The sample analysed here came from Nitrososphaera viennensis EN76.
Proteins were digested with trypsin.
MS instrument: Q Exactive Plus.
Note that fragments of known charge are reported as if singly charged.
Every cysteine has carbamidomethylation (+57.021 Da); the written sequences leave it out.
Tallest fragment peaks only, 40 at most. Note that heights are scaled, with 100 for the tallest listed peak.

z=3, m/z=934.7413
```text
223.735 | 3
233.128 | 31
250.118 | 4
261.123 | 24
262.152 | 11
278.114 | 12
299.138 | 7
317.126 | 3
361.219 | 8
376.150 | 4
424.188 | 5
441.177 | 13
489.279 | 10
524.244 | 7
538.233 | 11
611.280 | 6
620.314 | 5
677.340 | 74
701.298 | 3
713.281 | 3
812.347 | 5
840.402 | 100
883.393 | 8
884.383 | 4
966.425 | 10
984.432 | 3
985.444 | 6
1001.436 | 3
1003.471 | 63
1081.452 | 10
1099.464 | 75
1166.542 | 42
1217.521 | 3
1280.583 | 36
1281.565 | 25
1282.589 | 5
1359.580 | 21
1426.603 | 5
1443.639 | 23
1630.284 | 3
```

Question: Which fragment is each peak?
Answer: 262.152 = y2, 361.219 = y3, 489.279 = y4, 620.314 = y5, 677.340 = y6, 840.402 = y7, 1003.471 = y8, 1166.542 = y9, 1280.583 = y10, 1443.639 = y11, 524.244 = b5, 611.280 = b6, 812.347 = b8, 883.393 = b9, 984.432 = b10, 1099.464 = b11, 1359.580 = b13, 985.444 = y8-18, 1426.603 = y11-17, 966.425 = b10-18, 1081.452 = b11-18, 233.128 = internal PY-28, 250.118 = internal YN-28, 261.123 = internal PY, 278.114 = internal YN, 317.126 = internal GMQ, 376.150 = internal DPY, 424.188 = internal PYY, 441.177 = internal YYN, 538.233 = internal PYYN, 701.298 = internal PYYNY

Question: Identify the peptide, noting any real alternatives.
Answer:
1. GTVEHSSNATDPYYNYYYGMQVSR	99%

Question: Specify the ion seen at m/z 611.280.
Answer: m/z 611.280 is assigned as b6, that is, the first 6 residues (GTVEHS), charge 1+.